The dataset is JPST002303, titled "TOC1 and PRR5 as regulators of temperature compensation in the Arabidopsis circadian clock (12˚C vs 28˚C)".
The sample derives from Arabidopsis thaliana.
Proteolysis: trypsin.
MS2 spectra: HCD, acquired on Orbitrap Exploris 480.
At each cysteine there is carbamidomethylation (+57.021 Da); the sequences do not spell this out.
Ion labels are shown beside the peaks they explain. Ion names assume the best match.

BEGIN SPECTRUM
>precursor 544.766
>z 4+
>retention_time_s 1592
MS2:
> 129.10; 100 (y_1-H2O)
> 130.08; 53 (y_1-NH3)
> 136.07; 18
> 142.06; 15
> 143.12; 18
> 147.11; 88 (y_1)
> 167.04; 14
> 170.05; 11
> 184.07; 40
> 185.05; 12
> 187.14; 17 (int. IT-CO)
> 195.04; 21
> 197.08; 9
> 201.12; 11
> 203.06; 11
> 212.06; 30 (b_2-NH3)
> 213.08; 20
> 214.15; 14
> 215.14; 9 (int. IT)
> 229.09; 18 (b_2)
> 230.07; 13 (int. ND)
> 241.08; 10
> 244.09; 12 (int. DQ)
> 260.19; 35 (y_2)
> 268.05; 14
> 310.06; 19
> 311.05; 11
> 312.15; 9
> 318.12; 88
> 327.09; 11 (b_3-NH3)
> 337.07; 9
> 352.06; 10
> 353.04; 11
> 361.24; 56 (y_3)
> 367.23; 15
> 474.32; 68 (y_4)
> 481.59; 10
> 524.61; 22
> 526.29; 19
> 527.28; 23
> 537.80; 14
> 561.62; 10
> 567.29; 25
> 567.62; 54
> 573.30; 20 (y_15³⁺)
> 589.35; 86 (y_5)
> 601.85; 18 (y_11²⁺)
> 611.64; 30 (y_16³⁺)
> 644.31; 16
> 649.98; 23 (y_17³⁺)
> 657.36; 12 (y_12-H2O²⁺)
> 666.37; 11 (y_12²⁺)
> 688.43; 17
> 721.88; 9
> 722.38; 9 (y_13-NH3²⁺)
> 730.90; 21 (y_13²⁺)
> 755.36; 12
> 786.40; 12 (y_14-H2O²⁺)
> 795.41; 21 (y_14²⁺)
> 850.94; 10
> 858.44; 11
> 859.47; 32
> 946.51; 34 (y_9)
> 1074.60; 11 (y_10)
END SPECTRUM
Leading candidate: NNDDQEEEKKSGNVDITIK (confidence 99%)
PTMs: none; Monoisotopic mass: 2175.0291 Da; Share of listed intensity explained: 54%; Precursor neutral mass: 2175.035 Da; Residues the ladder does not order: S11-V14